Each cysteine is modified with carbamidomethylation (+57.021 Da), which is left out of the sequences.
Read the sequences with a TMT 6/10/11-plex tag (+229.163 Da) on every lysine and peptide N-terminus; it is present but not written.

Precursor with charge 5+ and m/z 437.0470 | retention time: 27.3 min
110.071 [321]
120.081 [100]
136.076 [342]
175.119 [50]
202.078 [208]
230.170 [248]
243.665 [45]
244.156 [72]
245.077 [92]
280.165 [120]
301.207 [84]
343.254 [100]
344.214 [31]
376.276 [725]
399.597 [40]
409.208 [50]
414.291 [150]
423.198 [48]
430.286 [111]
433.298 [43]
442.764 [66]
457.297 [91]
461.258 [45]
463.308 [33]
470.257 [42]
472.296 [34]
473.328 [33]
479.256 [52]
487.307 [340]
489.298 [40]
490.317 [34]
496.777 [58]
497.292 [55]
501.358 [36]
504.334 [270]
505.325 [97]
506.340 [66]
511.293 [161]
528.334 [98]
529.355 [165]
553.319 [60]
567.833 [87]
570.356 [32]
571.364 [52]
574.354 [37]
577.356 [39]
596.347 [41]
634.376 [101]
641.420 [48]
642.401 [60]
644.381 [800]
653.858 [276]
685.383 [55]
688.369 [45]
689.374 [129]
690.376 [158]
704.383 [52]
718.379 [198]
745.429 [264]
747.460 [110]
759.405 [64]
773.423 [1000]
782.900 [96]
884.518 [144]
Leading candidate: AIYGIHHLGDEEIQK - 99%
Precursor error: -0.4 ppm
Intensity explained: 46%
Bond coverage: 14 of 14
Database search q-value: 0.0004
Neutral mass: 2180.199 Da
Specificity: one end was not made by the enzyme
Order taken from the database: none
Peak assignments: 376.276 y(1) +K, 504.334 y(2) +Q, 301.207 b(1) +A, 414.291 b(2) +I, 577.356 b(3) +Y, 634.376 b(4) +G, 747.460 b(5) +I, 884.518 b(6) +H, 442.764 b(6)²⁺, 511.293 b(7)²⁺ +H, 567.833 b(8)²⁺ +L, 596.347 b(9)²⁺ +G, 653.858 b(10)²⁺ +D, 718.379 b(11)²⁺ +E, 479.256 b(11)³⁺, 782.900 b(12)²⁺ +E, 487.307 y(2)-NH3, 244.156 y(2)-NH3²⁺, 245.077 int(DE), 423.198 int(HLGD), 110.071 immonium H, 136.076 immonium Y, 230.170 tag ion

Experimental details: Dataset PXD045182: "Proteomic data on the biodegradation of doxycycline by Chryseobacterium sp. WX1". Organism of origin: Chryseobacterium sp. P567. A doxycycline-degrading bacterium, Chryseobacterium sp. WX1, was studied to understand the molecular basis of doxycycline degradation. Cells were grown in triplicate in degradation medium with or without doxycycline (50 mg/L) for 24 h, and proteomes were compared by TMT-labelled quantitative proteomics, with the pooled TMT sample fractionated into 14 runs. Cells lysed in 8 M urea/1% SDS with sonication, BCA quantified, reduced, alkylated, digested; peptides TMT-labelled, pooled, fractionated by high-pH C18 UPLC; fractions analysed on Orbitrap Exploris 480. The sample: strain: WX1; material: cells; time: 24 h; medium: doxycycline degradation medium. Digestion: trypsin. Instrument = Orbitrap Exploris 480; fragmentation = HCD.